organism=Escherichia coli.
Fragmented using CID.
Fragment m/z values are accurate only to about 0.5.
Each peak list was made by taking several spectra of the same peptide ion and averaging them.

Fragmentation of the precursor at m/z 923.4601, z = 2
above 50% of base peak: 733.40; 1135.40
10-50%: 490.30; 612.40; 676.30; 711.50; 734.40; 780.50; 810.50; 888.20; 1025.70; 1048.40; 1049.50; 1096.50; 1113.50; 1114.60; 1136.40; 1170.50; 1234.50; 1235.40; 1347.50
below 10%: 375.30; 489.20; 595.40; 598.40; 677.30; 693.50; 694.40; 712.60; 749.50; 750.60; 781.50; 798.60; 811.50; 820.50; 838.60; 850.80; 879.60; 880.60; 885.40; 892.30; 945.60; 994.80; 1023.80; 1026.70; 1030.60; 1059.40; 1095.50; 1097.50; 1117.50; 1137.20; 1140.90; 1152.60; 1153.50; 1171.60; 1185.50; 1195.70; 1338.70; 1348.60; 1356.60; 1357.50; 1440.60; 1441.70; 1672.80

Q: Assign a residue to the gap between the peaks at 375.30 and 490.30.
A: The two peaks differ by 115.00; this matches aspartate (D), residue mass 115.03.

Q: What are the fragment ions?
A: 375.30 (y(3) +EAR) | 490.30 (y(4) +D) | 676.30 (y(5) +W) | 733.40 (y(6) +G) | 1048.40 (y(8) +EW) | 1135.40 (y(9) +S) | 1234.50 (y(10) +V) | 1347.50 (y(11) +L) | 838.60 (y(14)++ +LSQ) | 888.20 (y(15)++ +V) | 612.40 (b(6)) | 711.50 (b(7) +V) | 798.60 (b(8) +S) | 1113.50 (b(10) +EW) | 1170.50 (b(11) +G) | 1356.60 (b(12) +W) | 1117.50 (y(9)-H2O) | 595.40 (b(6)-NH3) | 693.50 (b(7)-H2O) | 780.50 (b(8)-H2O) | 1095.50 (b(10)-H2O) | 1096.50 (b(10)-NH3) | 1152.60 (b(11)-H2O) | 1153.50 (b(11)-NH3) | 1338.70 (b(12)-H2O) | 677.30 (y(5) 13C) | 712.60 (b(7) 13C) | 734.40 (y(6) 13C) | 1049.50 (y(8) 13C) | 1097.50 (b(10)-NH3 13C) | 1114.60 (b(10) 13C) | 1136.40 (y(9) 13C) | 1171.60 (b(11) 13C) | 1235.40 (y(10) 13C) | 1348.60 (y(11) 13C) | 1357.50 (b(12) 13C)

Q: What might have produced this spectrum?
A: AVLSQLVSEWGWDEAR
Confidence: very strong

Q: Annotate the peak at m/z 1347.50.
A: The ion observed at m/z 1347.50 is y(11). It represents the last 11 residues (LVSEWGWDEAR), charge 1+.